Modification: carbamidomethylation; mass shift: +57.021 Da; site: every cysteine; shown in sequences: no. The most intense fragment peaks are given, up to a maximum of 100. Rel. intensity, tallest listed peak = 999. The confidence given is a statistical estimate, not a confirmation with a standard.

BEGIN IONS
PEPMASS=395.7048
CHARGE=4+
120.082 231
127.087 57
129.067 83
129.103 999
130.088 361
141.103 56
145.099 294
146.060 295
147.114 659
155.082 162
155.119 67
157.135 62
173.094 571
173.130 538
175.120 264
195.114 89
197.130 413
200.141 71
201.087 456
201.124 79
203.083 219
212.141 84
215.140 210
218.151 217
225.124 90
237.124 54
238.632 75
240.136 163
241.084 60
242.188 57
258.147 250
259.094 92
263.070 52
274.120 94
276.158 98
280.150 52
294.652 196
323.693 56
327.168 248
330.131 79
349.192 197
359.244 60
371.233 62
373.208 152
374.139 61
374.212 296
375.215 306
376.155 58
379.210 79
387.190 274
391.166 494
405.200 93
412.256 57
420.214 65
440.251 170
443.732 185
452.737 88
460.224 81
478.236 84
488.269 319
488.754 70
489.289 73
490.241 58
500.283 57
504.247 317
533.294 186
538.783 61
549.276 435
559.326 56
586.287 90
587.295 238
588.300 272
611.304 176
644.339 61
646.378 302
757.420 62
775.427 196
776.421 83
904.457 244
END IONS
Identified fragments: 129.103 y1-H2O, 130.088 y1-NH3, 147.114 y1, 212.141 b2-CH4SO, 258.147 y2-H2O, 276.158 y2, 323.693 y5++, 327.168 b3-CH4SO, 330.131 internal AEE, 371.233 internal ELK, 374.139 b3-NH3, 376.155 internal M[Oxidation]DL, 379.210 y6-H2O++, 387.190 y3-H2O, 391.166 b3, 405.200 y3, 440.251 b4-CH4SO, 443.732 y7-H2O++, 452.737 y7++, 504.247 b4, 533.294 y4, 538.783 y9++, 587.295 b5-H2O, 588.300 b10++, 646.378 y5, 757.420 y6-H2O, 775.427 y6, 904.457 y7
What it could be:
1. KM[Oxidation]DLTAEELKEEK (confidence 99%)
Chemical formula: C66H114N16O26S
Calculated mass: 1578.7811 Da
Error: +5.7 ppm
Explained intensity: 43%
Bonds covered: 9 of 12
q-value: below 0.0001
Measured neutral mass: 1578.790 Da
Order not shown by the fragments: K1-D3, T5-A6

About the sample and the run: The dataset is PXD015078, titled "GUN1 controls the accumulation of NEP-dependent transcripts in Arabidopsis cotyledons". The biological material was derived from Arabidopsis thaliana. enzyme=trypsin. Instrument = Q Exactive.